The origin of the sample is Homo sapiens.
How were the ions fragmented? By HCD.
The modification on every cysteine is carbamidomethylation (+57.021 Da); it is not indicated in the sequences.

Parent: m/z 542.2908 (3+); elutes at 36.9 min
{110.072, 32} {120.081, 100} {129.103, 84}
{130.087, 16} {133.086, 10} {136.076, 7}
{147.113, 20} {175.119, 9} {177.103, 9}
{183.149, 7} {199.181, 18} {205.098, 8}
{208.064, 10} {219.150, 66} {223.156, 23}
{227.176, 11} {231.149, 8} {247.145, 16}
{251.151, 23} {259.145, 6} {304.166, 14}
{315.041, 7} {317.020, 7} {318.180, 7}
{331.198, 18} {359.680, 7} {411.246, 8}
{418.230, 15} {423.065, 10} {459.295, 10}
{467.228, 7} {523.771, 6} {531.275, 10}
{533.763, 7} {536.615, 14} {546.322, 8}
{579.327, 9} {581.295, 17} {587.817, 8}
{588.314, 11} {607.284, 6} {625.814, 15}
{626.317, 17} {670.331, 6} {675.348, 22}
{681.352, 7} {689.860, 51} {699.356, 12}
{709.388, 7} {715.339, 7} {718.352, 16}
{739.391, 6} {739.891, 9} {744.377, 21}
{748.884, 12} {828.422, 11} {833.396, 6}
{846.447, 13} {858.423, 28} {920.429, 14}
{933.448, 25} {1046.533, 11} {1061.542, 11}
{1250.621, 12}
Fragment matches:
imm. F 120.081
y1-H2O 129.103
imm. H 110.072
y8 933.448
y12²⁺ 675.348
y1 147.113
y3 331.198
y5 581.295
y11²⁺+i 626.317
y1-NH3 130.087
y6 718.352
y4 418.230
y11²⁺ 625.814
internal FVG 304.166
precursor-NH3³⁺ 536.615
y13²⁺ 748.884
y11 1250.621
y9 1046.533
b5 579.327
y8²⁺ 467.228
imm. Y 136.076
internal GFI 318.180
y6²⁺ 359.680
b2-NH3 259.145
y9²⁺ 523.771
Peptide call: KFVGFISQHYSPSK (secure)
PTMs: none
Formula: C77H113N19O20
Theoretical neutral mass: 1623.8409 Da
Intensity explained: 49%
Observed mass: 1623.851 Da
Residues the ladder does not order: G4-F5, S7-Q8, P12-S13